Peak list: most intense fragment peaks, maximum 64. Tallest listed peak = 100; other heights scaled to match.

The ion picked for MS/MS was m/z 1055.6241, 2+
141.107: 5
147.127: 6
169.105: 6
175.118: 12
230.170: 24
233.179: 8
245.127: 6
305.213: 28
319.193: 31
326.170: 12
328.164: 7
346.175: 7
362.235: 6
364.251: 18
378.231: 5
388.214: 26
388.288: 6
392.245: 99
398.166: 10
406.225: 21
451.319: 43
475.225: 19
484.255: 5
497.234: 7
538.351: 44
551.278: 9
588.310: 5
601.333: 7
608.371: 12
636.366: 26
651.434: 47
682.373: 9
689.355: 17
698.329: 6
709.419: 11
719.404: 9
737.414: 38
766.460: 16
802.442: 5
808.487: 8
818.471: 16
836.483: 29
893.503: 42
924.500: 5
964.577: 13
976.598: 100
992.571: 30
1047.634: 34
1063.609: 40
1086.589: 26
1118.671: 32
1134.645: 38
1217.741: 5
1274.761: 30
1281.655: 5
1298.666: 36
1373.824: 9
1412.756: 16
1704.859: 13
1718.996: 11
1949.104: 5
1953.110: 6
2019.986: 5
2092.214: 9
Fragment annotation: y1 at 451.319, y2 at 538.351, y3 at 651.434, y4 at 766.460, y6 at 976.598, y7 at 1047.634, y8 at 1118.671, y9 at 1217.741, y10 at 1274.761, y11 at 1373.824, y14 at 1718.996, b1 at 392.245, b3 at 636.366, b4 at 737.414, b5 at 836.483, b6 at 893.503, b7 at 992.571, b8 at 1063.609, b9 at 1134.645, b4-H2O at 719.404, b5-H2O at 818.471, a1 at 364.251, a3 at 608.371, a4 at 709.419, a5 at 808.487, a7 at 964.577, internal PF at 245.127, internal PLD at 326.170, internal PFT-H2O at 328.164, internal PFT at 346.175, internal PFTVGV at 601.333, whole tag at 305.213
Interpretation: (tmtpro)-SPFTVGVAAPLDLSK(tmtpro) - 99%
PTMs: a TMTpro tag on the N-terminus and a TMTpro tag on K15
Molecular formula: C85[13C]14H162N18[15N]4O27
Bond coverage: 12 of 14
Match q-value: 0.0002
Protein: Filamin-B (Flnb, Q80X90)
Position in protein: 932-946
Organism: Mus musculus

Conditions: Origin (species): Mus musculus. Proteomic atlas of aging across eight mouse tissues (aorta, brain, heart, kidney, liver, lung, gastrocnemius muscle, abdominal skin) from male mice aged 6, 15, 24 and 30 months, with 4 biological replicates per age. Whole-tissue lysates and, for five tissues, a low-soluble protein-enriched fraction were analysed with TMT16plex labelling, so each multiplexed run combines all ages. Experimental condition: strain: C57BL/6J; genotype: wild type; mixed in run: ages 6, 15, 24 and 30 months. For digestion, trypsin was used. The instrument used was Orbitrap Fusion Lumos.